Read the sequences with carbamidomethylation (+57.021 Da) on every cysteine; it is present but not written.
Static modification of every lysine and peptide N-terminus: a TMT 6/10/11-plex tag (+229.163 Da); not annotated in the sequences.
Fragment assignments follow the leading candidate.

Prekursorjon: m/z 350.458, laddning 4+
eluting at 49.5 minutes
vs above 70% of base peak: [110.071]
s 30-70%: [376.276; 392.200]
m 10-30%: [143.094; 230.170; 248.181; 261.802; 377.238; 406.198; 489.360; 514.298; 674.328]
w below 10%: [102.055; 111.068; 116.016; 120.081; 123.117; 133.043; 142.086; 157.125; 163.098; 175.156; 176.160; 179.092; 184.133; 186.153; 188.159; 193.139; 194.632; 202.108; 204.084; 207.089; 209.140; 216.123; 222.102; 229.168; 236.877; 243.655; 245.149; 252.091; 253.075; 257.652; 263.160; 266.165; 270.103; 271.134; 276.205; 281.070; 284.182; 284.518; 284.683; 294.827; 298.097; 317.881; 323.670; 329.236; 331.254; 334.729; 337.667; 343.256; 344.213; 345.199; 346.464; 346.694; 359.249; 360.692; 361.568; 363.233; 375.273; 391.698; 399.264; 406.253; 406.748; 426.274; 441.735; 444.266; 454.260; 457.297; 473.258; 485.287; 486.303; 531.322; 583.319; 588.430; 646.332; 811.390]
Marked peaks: 376.276 is y1, 489.360 is y2, 588.430 is y3, 377.238 is b1, 514.298 is b2, 257.652 is b2 2+, 674.328 is b3, 337.667 is b3 2+, 811.390 is b4, 406.198 is b4 2+, 271.134 is b4 3+, 359.249 is y1-NH3, 486.303 is a2, 646.332 is a3, 270.103 is internal-HC-CO, 298.097 is internal-HC, 110.071 is H immonium, 120.081 is F immonium, 133.043 is C(cam) immonium, 230.170 is cleaved tag
Proposed sequence: FHCHVLK
Est. probability: 0.99
Mods: only the fixed ones | Chemical formula: C59[13C]8H105N15[15N]2O13S | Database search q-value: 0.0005 | Protein match: SERPINA10 protein (SERPINA10, A5PJ69) | Position in protein: 291-297 | Species: Bos taurus

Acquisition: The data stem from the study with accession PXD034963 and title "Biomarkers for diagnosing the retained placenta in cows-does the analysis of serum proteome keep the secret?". The specimen is from Bos taurus. The study asked whether the serum proteome of dairy cows reveals biomarkers of retained placenta. Serum collected 12-24 h after calving from 9 cows with retained placenta and 6 with physiologic puerperium was compared by TMT-labelled LC-MS/MS, with each run holding five samples plus a pooled internal standard. Experimental condition: material: serum; time: 12-24 h after calving; mixed groups: retained placenta and physiologic puerperium samples plus pooled internal standard. The proteins were cleaved with trypsin. The data come from Q Exactive.